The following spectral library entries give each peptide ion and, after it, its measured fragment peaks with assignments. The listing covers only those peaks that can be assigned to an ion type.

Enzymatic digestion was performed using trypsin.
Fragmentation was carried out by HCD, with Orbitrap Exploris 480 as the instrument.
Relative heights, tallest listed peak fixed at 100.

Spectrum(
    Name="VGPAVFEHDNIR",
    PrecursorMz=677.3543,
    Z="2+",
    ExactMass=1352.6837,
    peaks=[
    (110.072, 3, "imm H"),
    (127.087, 3, "GP-CO internal"),
    (129.103, 7, "a2"),
    (141.104, 4, "PA-CO internal"),
    (155.083, 8, "GP internal"),
    (169.098, 16, "PA internal"),
    (175.120, 24, "y1"),
    (226.120, 12, "GPA internal"),
    (254.152, 8, "b3"),
    (268.167, 10, "PAV internal"),
    (288.205, 100, "y2"),
    (297.194, 19, "a4"),
    (325.189, 19, "b4"),
    (396.262, 14, "a5"),
    (402.247, 11, "y3"),
    (424.260, 7, "b5"),
    (515.264, 11, "y8(2+)"),
    (515.762, 13, "y8(2+) iso1"),
    (517.277, 8, "y4"),
    (550.780, 5, "y9(2+)"),
    (571.323, 4, "b6"),
    (599.308, 38, "y10(2+)"),
    (599.809, 46, "y10(2+) iso1"),
    (627.818, 36, "y11(2+)"),
    (628.320, 38, "y11(2+) iso1"),
    (654.334, 23, "y5"),
    (783.380, 29, "y6"),
    (930.448, 76, "y7"),
    (1029.516, 25, "y8"),
    (1100.557, 12, "y9")
]
)
Confidence: 99%

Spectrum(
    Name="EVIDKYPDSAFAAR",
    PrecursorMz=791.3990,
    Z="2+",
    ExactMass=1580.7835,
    peaks=[
    (136.076, 2, "imm Y"),
    (175.120, 5, "y1"),
    (201.125, 17, "a2"),
    (211.109, 4, "b2-H2O"),
    (229.120, 27, "b2"),
    (244.131, 15, "DK internal"),
    (317.194, 2, "y3"),
    (324.194, 3, "b3-H2O"),
    (342.206, 4, "b3"),
    (357.215, 8, "IDK internal"),
    (407.193, 3, "DKY internal"),
    (439.221, 2, "b4-H2O"),
    (457.232, 5, "b4"),
    (464.267, 1, "y4"),
    (499.244, 2, "y9(2+)"),
    (499.747, 2, "y9(2+) iso1"),
    (520.278, 5, "IDKY internal"),
    (563.295, 6, "y10(2+)"),
    (567.316, 2, "b5-H2O"),
    (585.327, 4, "b5"),
    (620.803, 3, "y11(2+)"),
    (622.333, 16, "y6"),
    (677.351, 5, "y12(2+)"),
    (677.847, 7, "y12(2+) iso1"),
    (720.398, 3, "a6"),
    (726.876, 2, "y13(2+)"),
    (730.380, 10, "b6-H2O"),
    (737.365, 4, "y7"),
    (748.391, 16, "b6"),
    (782.403, 8, "parent-H2O(2+)"),
    (782.900, 16, "parent-NH3(2+)"),
    (817.387, 1, "y8-NH3"),
    (834.415, 100, "y8"),
    (980.456, 2, "y9-NH3"),
    (997.480, 45, "y9"),
    (1125.578, 9, "y10"),
    (1240.608, 16, "y11"),
    (1353.685, 4, "y12"),
    (1354.687, 5, "y12 iso1")
]
)
Confidence: 90%

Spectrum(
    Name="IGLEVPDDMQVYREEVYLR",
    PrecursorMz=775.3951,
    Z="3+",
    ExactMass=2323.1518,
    peaks=[
    (102.055, 2, "imm E"),
    (136.076, 6, "imm Y"),
    (143.118, 5, "a2"),
    (171.113, 8, "b2"),
    (175.120, 5, "y1"),
    (201.123, 2, "EV-CO internal"),
    (215.139, 1, "LE-CO internal"),
    (229.120, 2, "EV internal"),
    (243.137, 5, "LE internal"),
    (284.198, 5, "b3"),
    (300.157, 8, "GLE internal"),
    (342.205, 1, "LEV internal"),
    (385.244, 3, "a4"),
    (395.231, 2, "b4-H2O"),
    (399.226, 6, "GLEV internal"),
    (413.243, 9, "b4"),
    (484.320, 2, "a5"),
    (512.307, 2, "b5"),
    (550.338, 2, "y4"),
    (677.859, 1, "y10(2+)"),
    (743.386, 11, "y11(2+)"),
    (800.904, 7, "y12(2+)"),
    (801.402, 8, "y12(2+) iso1"),
    (858.409, 3, "y13(2+)"),
    (898.427, 3, "y14-NH3(2+)"),
    (906.940, 100, "y14(2+)"),
    (956.475, 21, "y15(2+)"),
    (1020.995, 16, "y16(2+)"),
    (1077.531, 4, "y17(2+)"),
    (1106.062, 16, "y18(2+)")
]
)
Confidence: 99%

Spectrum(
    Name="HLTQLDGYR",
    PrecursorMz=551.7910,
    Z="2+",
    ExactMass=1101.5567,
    peaks=[
    (110.072, 58, "imm H"),
    (136.076, 10, "imm Y"),
    (158.093, 4, "y1-NH3"),
    (175.121, 9, "y1"),
    (223.157, 53, "a2"),
    (251.152, 55, "b2"),
    (352.201, 3, "b3"),
    (395.206, 30, "y3"),
    (510.233, 3, "y4"),
    (542.784, 17, "parent-H2O(2+)"),
    (606.288, 2, "y5-NH3"),
    (623.318, 6, "y5"),
    (708.368, 5, "b6"),
    (751.375, 12, "y6"),
    (834.407, 8, "y7-H2O"),
    (852.425, 100, "y7"),
    (965.510, 37, "y8")
]
)
Confidence: 99%

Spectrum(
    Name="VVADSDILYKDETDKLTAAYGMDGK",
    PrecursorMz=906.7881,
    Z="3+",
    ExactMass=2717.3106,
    peaks=[
    (129.103, 17, "y1-H2O"),
    (143.119, 4, "VA-CO internal"),
    (147.114, 4, "y1"),
    (171.114, 5, "VA internal"),
    (171.150, 100, "a2"),
    (187.073, 4, "AD internal"),
    (199.145, 57, "b2"),
    (204.135, 17, "y2"),
    (270.182, 7, "b3"),
    (286.142, 5, "VAD internal"),
    (319.161, 9, "y3"),
    (385.211, 5, "b4"),
    (389.135, 9, "ADSD internal"),
    (507.225, 19, "y5"),
    (577.797, 6, "y11(2+)"),
    (587.269, 8, "b6"),
    (670.290, 16, "y6"),
    (700.359, 6, "b7"),
    (741.327, 18, "y7"),
    (750.362, 4, "y14(2+)"),
    (807.881, 4, "y15(2+)"),
    (812.363, 19, "y8"),
    (871.921, 9, "y16(2+)"),
    (873.755, 10, "y24(3+)"),
    (903.467, 4, "b16(2+)"),
    (913.415, 35, "y9"),
    (944.953, 4, "y17-NH3(2+)"),
    (953.453, 16, "y17(2+)"),
    (1009.995, 20, "y18(2+)"),
    (1026.498, 17, "y10"),
    (1066.534, 12, "y19(2+)"),
    (1106.570, 3, "b20(2+)"),
    (1124.048, 10, "y20(2+)"),
    (1154.594, 8, "y11"),
    (1159.058, 9, "y21-NH3(2+)"),
    (1167.572, 16, "y21(2+)"),
    (1216.581, 5, "y22-NH3(2+)"),
    (1219.624, 4, "b11"),
    (1225.084, 15, "y22(2+)"),
    (1225.586, 26, "y22(2+) iso1"),
    (1251.599, 11, "y12-H2O"),
    (1260.604, 62, "y23(2+)"),
    (1269.625, 3, "y12"),
    (1310.144, 6, "y24(2+)"),
    (1614.745, 6, "y15"),
    (1742.843, 4, "y16")
]
)
Confidence: 99%

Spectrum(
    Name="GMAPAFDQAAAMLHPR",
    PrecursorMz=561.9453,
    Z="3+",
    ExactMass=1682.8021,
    peaks=[
    (104.054, 23, "imm M"),
    (110.072, 24, "imm H"),
    (120.081, 58, "imm F"),
    (141.103, 41, "AP-CO internal"),
    (161.075, 74, "a2"),
    (169.098, 60, "AP internal"),
    (175.120, 31, "y1"),
    (189.070, 100, "b2"),
    (205.121, 12, "y3(2+)"),
    (260.107, 18, "b3"),
    (272.174, 62, "y2"),
    (316.165, 18, "PAF internal"),
    (327.184, 14, "y5(2+)"),
    (409.232, 56, "y3"),
    (431.196, 27, "PAFD internal"),
    (475.578, 45, "y13(3+)"),
    (499.258, 14, "y14(3+)"),
    (522.319, 42, "y4"),
    (559.256, 17, "PAFDQ internal"),
    (628.814, 25, "y11(2+)"),
    (630.293, 25, "PAFDQA internal"),
    (653.357, 48, "y5"),
    (664.334, 26, "y12(2+)"),
    (712.861, 38, "y13(2+)"),
    (713.366, 44, "y13(2+) iso1"),
    (724.397, 67, "y6"),
    (795.435, 70, "y7"),
    (866.470, 46, "y8"),
    (994.525, 34, "y9"),
    (1109.557, 23, "y10")
]
)
Confidence: 99%